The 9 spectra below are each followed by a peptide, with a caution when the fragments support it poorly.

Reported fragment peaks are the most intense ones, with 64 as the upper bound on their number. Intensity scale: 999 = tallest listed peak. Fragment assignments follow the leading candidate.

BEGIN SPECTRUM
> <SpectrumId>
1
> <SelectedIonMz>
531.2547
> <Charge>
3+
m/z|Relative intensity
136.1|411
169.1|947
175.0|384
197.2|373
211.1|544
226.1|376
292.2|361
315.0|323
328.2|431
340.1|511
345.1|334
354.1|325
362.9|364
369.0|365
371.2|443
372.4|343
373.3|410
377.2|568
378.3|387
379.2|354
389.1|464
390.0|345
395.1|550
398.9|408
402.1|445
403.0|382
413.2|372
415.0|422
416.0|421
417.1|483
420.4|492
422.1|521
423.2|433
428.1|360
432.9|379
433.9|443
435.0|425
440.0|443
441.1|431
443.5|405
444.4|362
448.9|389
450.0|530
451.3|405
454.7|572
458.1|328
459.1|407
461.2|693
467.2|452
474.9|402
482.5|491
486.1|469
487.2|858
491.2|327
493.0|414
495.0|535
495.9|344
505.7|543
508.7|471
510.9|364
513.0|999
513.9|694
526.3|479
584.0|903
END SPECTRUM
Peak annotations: 175.0 -> y1 +R, 389.1 -> y3 +VD, 526.3 -> y4 +H, 211.1 -> b2 +LP, 420.4 -> b8++
Proposed peptides:
  LPVSSST[Phospho]SNLHVDR | unlikely, 25%
  LPVSSSTS[Phospho]NLHVDR | unlikely, 25%
  LPVSSS[Phospho]TSNLHVDR | unlikely, 20%
  LPVS[Phospho]SSTSNLHVDR | unlikely, 15%
From protein: Tetratricopeptide repeat protein 7B (Ttc7b, E9Q6P5)

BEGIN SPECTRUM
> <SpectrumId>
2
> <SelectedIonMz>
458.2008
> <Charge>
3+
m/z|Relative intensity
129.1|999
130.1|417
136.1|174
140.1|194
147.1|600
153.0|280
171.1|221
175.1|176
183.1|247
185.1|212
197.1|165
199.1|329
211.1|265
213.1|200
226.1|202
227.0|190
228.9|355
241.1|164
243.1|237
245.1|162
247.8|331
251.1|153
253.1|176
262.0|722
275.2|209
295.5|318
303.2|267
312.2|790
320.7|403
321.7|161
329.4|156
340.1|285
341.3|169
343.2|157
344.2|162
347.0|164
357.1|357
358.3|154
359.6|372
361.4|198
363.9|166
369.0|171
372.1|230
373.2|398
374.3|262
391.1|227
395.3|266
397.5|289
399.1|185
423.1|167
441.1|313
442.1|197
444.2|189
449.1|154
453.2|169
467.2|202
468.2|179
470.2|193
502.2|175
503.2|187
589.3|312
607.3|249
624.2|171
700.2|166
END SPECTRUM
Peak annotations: 147.1 -> y1 +K, 262.0 -> y2 +D, 391.1 -> y3 +E, 607.3 -> y5 +SE, 369.0 -> y6++ +E, 357.1 -> b3 +KVE, 470.2 -> b4 +L, 129.1 -> y1-H2O, 502.2 -> y4-H2O, 211.1 -> b2-NH3, 453.2 -> b4-NH3
Proposed peptides:
  KVELS[Phospho]ESEEDK | probable, 90%
  KVELSES[Phospho]EEDK | unlikely, 10%
From protein: Serine/arginine repetitive matrix protein 1 (Srrm1, Q52KI8)

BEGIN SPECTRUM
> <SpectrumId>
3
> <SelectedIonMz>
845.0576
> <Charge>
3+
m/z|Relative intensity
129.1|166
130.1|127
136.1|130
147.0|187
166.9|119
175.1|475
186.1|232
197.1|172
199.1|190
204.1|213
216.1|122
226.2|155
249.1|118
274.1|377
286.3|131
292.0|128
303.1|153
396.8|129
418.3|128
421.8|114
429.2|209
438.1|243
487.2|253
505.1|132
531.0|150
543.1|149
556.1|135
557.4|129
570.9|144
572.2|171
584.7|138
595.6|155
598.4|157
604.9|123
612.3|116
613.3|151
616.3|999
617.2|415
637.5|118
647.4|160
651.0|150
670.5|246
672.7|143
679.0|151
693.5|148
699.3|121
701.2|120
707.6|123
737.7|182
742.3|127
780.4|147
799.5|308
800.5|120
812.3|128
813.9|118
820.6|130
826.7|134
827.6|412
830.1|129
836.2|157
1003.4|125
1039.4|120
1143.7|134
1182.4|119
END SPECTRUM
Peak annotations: no assignments
Proposed peptides: none found

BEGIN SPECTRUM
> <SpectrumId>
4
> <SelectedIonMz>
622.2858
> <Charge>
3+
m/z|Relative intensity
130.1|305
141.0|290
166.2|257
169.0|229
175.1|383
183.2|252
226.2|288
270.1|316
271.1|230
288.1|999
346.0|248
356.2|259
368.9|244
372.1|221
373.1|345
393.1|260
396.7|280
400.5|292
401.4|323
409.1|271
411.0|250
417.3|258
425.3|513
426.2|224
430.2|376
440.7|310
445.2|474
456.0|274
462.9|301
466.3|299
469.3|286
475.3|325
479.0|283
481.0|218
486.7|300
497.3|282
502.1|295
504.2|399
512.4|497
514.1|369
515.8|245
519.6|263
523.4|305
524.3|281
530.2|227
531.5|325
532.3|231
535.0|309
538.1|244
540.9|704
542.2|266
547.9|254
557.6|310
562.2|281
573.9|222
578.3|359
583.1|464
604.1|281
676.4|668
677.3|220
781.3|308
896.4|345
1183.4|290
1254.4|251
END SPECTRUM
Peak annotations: 175.1 -> y1 +R, 425.3 -> y3 +HI, 538.1 -> y4 +I, 781.3 -> y5 +Y[Phospho], 896.4 -> y6 +D, 1183.4 -> y9 +GTE, 1254.4 -> y10 +A, 676.4 -> y11++ +P, 401.4 -> b4, 514.1 -> b5 +L, 288.1 -> b3 or y2
Proposed peptides:
  GDDLLPAGTEDY[Phospho]IHIR | probable, 95%

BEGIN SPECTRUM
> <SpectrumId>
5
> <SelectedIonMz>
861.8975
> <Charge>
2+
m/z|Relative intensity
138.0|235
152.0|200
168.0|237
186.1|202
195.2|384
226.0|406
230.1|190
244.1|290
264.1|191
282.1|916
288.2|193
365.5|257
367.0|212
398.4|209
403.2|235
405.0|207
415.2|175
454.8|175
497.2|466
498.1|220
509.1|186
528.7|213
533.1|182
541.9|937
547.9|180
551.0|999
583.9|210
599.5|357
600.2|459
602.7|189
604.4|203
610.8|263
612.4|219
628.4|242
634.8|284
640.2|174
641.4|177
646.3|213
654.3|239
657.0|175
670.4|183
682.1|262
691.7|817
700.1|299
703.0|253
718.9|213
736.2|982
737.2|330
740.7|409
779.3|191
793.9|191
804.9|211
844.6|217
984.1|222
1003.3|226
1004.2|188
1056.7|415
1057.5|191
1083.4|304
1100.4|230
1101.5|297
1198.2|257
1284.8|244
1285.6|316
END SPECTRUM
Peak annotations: 497.2 -> y4, 736.2 -> y7 +PAA, 1101.5 -> y10 +PTS[Phospho], 600.2 -> y11++ +P, 1285.6 -> y12 +S, 740.7 -> y14++ +PP, 244.1 -> b2 +EN, 403.2 -> y8-H3PO4++, 1003.3 -> y10-H3PO4, 1100.4 -> y11-H3PO4, 1284.8 -> y13-H3PO4, 226.0 -> b2-H2O, 604.4 -> b6-H2O, 551.0 -> y11-H3PO4++ or y10++, 691.7 -> y13++ or y14-H3PO4++, 737.2 -> y7 iso1
Proposed peptides:
  ENPPSPPTS[Phospho]PAAPQPR | probable, 95%
From protein: Swi5-dependent recombination DNA repair protein 1 homolog (Sfr1, Q8BP27)

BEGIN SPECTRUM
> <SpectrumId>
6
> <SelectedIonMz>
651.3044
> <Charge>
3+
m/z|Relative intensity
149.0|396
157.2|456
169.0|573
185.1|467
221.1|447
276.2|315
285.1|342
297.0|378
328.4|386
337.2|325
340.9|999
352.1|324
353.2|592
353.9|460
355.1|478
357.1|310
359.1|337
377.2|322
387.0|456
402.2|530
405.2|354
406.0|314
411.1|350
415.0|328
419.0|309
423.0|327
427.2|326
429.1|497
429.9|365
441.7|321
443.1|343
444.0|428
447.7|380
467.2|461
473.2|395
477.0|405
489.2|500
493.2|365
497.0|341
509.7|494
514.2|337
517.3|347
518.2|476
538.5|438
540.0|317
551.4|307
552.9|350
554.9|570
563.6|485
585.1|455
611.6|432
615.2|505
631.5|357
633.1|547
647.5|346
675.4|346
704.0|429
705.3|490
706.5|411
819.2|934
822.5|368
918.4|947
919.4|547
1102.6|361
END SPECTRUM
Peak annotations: 276.2 -> y2 +EK, 405.2 -> y3 +E, 518.2 -> y4 +L, 633.1 -> y5 +D, 819.2 -> y7 +DA, 918.4 -> y8 +V, 1102.6 -> y10 +AI, 517.3 -> b9++, 919.4 -> y8 iso1
Proposed peptides:
  EELNS[Phospho]PVAIVDADLEEK as its M+1 isotope | confident, 99%
From protein: S1 RNA-binding domain-containing protein 1 (Srbd1, Q497V5)

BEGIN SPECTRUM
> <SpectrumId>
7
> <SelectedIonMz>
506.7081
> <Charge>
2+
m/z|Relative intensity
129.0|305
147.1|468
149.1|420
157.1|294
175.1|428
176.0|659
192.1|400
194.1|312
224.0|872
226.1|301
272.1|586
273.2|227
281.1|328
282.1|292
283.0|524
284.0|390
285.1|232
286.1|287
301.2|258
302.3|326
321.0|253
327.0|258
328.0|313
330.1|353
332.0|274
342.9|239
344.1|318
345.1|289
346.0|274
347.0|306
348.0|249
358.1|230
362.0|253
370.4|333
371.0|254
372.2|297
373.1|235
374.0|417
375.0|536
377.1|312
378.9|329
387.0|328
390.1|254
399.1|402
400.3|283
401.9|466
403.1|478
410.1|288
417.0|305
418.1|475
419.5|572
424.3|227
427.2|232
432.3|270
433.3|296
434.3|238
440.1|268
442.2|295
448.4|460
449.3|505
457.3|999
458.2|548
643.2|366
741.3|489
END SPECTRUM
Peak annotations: no assignments
Proposed peptides: unknown

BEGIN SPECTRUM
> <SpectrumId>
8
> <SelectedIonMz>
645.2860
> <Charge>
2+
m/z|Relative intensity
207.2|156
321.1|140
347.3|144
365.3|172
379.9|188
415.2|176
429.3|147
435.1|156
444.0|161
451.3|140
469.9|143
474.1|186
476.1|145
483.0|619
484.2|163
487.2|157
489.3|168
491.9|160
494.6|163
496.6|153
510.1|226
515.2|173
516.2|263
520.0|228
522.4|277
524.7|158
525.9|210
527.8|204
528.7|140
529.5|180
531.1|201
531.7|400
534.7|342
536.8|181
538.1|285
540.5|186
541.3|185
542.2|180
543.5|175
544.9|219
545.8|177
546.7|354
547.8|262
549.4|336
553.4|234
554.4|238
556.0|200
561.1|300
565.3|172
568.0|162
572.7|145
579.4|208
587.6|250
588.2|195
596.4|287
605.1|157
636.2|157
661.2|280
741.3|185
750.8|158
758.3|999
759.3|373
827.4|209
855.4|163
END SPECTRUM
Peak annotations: 661.2 -> y6, 758.3 -> y7 +P, 531.7 -> y9++ +HS[Phospho], 365.3 -> b3 +LNH, 827.4 -> y8-H3PO4, 483.0 -> y9-H3PO4++, 531.1 -> b5-H3PO4, 596.4 -> precursor-H3PO4++, 636.2 -> precursor-H2O++, 759.3 -> y7 iso1
Proposed peptides:
  LNHS[Phospho]PPQSSSR | probable, 85%
  LNHSPPQSSS[Phospho]R | unlikely, 5%
From protein: RNA-binding protein 26 (Rbm26, Q6NZN0)

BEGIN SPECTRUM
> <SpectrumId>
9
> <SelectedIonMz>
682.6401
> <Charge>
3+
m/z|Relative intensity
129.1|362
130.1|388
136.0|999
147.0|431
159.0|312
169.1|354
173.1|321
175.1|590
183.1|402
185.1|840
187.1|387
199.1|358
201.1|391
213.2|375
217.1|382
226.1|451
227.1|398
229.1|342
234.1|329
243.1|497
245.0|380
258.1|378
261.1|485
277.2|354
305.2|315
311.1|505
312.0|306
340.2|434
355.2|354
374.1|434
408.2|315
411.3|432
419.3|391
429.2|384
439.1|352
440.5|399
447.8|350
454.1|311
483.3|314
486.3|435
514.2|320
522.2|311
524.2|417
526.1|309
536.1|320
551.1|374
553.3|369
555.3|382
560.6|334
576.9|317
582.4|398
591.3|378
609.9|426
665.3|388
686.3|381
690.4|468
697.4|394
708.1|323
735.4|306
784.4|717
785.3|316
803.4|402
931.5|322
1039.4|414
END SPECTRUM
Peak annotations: no assignments
Proposed peptides: not identified

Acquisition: Species of origin: Mus musculus. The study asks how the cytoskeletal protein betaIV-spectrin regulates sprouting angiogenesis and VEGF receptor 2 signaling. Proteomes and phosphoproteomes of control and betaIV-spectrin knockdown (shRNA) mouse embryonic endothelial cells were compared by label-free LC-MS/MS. Tandem mass spectra were obtained on Orbitrap Fusion Lumos. Expect fragment mass errors of up to 0.5 m/z.